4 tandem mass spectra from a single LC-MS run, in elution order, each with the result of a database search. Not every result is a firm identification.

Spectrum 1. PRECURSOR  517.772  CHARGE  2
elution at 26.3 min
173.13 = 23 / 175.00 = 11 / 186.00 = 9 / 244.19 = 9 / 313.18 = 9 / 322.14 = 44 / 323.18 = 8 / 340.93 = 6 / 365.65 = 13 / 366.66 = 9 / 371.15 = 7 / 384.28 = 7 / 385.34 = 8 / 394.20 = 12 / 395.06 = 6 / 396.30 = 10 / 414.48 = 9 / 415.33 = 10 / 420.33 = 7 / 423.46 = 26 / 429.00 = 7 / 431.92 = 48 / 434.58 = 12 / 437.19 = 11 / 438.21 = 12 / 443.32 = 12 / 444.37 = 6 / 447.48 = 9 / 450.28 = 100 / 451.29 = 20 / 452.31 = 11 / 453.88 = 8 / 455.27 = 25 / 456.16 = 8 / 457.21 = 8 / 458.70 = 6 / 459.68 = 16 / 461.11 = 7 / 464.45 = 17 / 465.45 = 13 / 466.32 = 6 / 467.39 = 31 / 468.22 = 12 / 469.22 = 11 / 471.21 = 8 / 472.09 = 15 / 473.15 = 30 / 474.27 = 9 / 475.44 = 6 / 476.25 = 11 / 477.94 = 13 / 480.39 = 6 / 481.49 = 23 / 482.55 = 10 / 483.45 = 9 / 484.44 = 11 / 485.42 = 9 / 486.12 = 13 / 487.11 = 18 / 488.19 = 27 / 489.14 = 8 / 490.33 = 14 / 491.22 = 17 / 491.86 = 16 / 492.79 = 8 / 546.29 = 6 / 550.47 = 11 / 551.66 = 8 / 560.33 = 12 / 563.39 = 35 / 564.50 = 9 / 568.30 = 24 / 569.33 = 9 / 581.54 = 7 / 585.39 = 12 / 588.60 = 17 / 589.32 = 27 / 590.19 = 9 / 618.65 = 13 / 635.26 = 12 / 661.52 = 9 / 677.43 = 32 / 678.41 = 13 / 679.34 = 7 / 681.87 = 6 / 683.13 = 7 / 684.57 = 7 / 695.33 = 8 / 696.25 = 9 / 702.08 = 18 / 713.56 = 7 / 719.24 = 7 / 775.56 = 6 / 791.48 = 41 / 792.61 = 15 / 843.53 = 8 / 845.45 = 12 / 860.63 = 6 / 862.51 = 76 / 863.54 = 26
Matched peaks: [(173.13, "b2"), (244.19, "b3"), (322.14, "y2"), (396.30, "y6^2+"), (431.92, "y7^2+"), (450.28, "y3"), (451.29, "y3 iso1"), (455.27, "b5-NH3"), (456.16, "b5-NH3 iso1"), (467.39, "y8^2+"), (546.29, "y4-NH3"), (563.39, "y4"), (564.50, "y4 iso1"), (568.30, "b6-NH3"), (569.33, "b6-NH3 iso1"), (585.39, "b6"), (677.43, "y5"), (678.41, "y5 iso1"), (695.33, "b7-H2O"), (791.48, "y6"), (792.61, "y6 iso1"), (843.53, "b8-NH3"), (845.45, "y7-NH3"), (862.51, "y7"), (863.54, "y7 iso1")]
Top candidate: TAANNIQFR (confidence 0.99)

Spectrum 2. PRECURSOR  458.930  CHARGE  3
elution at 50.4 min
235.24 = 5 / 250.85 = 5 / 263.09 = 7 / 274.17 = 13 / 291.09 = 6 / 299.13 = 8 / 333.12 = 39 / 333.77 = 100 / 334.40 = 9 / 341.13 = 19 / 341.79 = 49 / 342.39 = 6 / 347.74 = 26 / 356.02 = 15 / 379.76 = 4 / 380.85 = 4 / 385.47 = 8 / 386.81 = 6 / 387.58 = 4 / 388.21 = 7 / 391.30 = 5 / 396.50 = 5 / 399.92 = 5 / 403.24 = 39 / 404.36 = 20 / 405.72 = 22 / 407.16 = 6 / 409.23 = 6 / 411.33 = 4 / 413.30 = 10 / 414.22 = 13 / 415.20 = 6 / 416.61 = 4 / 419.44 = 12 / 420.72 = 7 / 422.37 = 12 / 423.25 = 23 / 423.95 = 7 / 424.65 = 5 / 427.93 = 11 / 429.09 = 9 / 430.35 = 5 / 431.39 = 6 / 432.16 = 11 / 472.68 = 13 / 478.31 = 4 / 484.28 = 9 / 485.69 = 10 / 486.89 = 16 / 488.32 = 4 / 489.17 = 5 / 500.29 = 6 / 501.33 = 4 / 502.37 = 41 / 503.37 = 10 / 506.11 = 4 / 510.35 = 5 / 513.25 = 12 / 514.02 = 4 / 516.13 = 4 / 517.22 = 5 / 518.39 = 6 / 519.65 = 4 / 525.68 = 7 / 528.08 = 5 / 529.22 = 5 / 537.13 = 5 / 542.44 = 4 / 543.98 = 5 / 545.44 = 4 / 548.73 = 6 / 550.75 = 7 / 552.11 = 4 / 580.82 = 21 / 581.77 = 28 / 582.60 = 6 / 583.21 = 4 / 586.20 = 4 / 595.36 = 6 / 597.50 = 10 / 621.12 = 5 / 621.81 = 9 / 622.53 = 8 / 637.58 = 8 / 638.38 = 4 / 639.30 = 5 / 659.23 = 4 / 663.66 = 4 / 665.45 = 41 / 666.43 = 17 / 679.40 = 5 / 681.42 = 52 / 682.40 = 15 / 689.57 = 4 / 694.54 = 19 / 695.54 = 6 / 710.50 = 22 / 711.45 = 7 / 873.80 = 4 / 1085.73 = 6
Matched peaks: none
Top candidate: unassigned

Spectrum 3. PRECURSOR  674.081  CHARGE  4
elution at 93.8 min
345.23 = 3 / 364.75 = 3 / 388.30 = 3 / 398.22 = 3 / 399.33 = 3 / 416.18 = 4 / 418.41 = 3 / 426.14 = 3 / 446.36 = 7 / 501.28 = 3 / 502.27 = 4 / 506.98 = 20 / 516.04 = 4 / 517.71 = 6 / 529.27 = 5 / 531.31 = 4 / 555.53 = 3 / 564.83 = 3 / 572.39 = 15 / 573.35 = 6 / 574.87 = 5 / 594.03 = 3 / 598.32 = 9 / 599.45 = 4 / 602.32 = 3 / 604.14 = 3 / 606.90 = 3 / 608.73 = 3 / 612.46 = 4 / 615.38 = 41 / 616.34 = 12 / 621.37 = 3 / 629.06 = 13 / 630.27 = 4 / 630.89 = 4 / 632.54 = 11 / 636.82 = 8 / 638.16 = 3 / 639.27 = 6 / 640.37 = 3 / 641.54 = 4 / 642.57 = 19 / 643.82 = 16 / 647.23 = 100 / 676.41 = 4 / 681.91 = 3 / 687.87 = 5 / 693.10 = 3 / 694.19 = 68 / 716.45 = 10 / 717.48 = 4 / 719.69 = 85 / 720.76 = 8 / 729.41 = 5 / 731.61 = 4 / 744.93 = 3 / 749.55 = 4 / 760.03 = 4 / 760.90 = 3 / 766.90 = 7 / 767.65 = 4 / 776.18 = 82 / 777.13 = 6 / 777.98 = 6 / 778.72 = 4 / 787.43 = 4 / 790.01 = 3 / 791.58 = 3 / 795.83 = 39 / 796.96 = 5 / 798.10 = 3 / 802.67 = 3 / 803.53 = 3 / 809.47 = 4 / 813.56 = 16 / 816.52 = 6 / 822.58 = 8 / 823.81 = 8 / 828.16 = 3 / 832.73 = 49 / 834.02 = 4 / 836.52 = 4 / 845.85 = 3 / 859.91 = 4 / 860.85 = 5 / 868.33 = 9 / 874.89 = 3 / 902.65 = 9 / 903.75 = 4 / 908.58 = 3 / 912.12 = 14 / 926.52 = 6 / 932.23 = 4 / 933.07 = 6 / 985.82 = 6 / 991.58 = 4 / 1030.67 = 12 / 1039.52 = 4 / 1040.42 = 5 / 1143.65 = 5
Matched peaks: [(388.30, "b3"), (502.27, "b4"), (572.39, "b10^2+"), (598.32, "b5-NH3"), (599.45, "b5-NH3 iso1"), (615.38, "b5"), (616.34, "b5 iso1"), (629.06, "b11^2+"), (632.54, "y11^2+"), (719.69, "y13^2+"), (776.18, "y14^2+"), (832.73, "y15^2+"), (868.33, "y16^2+"), (902.65, "y17-H2O^2+"), (1030.67, "b9"), (1143.65, "b10")]
Top candidate: NLC(+57.02)NIPC(+57.02)SALLSSDITASVNC(+57.02)AK(+57.02)K (confidence 0.45); alternatively NLC(+57.02)NIPC(+57.02)SALLSSD(+57.02)ITASVNC(+57.02)AKK (confidence 0.15)
These differ only in where the modification sits.

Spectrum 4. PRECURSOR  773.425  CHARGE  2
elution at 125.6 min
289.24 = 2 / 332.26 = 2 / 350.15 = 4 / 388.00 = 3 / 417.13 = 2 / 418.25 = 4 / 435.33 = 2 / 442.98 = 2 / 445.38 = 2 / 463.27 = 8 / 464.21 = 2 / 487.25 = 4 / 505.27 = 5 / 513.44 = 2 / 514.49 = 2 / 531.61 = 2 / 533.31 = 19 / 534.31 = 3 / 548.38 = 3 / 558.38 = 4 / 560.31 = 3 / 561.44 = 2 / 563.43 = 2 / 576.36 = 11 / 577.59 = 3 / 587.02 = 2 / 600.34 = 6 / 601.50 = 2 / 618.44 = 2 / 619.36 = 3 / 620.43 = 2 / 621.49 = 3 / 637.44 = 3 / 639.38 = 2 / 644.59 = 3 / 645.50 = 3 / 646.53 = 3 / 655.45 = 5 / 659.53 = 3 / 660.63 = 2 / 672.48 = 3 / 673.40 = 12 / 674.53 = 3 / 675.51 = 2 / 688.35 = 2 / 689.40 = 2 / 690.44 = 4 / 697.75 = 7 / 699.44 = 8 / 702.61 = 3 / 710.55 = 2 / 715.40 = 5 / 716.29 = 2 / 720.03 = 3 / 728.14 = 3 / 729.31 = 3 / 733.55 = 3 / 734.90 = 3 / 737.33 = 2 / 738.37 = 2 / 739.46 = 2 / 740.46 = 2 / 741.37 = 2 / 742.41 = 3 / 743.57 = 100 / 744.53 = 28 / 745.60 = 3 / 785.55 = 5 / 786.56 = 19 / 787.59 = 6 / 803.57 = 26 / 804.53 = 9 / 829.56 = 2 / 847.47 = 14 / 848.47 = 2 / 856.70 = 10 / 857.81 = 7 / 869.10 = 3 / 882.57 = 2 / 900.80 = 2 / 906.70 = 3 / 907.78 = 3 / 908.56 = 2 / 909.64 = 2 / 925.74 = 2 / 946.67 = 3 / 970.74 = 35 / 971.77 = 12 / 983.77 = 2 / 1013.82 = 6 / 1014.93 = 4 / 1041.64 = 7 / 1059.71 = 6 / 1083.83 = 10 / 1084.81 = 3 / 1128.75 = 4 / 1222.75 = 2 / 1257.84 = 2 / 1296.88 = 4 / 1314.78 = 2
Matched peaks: [(350.15, "b3"), (463.27, "b4"), (464.21, "b4 iso1"), (533.31, "y5"), (534.31, "y5 iso1"), (548.38, "a5"), (558.38, "b5-H2O"), (576.36, "b5"), (673.40, "b6-NH3"), (674.53, "b6-NH3 iso1"), (690.44, "b6"), (743.57, "y7"), (744.53, "y7 iso1"), (785.55, "b7-H2O"), (786.56, "b7-NH3"), (787.59, "b7-NH3 iso1"), (803.57, "b7"), (804.53, "b7 iso1"), (856.70, "y8"), (857.81, "y8 iso1"), (970.74, "y9"), (971.77, "y9 iso1"), (1013.82, "b9"), (1014.93, "b9 iso1"), (1083.83, "y10"), (1084.81, "y10 iso1"), (1257.84, "b11"), (1296.88, "b12-H2O"), (1314.78, "b12")]
Top candidate: N(+0.98)SFLINIPLPFGGR (confidence 0.98)

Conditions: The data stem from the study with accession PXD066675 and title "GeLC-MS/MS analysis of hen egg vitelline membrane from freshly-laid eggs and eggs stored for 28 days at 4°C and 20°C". The sample was sourced from Gallus gallus. The study asks how the proteome of the hen egg vitelline membrane changes during 28 days of egg storage at 4 °C and at 20 °C. Membranes from freshly laid eggs and from stored eggs were pooled (six pools of four eggs per condition) and analysed by label-free GeLC-MS/MS in technical triplicate. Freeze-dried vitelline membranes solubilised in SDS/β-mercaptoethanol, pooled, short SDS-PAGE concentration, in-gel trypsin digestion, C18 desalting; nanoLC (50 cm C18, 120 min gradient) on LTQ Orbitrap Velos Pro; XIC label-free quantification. Sample details: strain: Lohmann Tradition laying hens; material: egg vitelline membrane; time: 0 days (freshly laid); treatment: none (freshly laid). Protein digestion was performed with trypsin. Run on LTQ Orbitrap Velos. Fragment masses are of low resolution, good to about 0.5 m/z.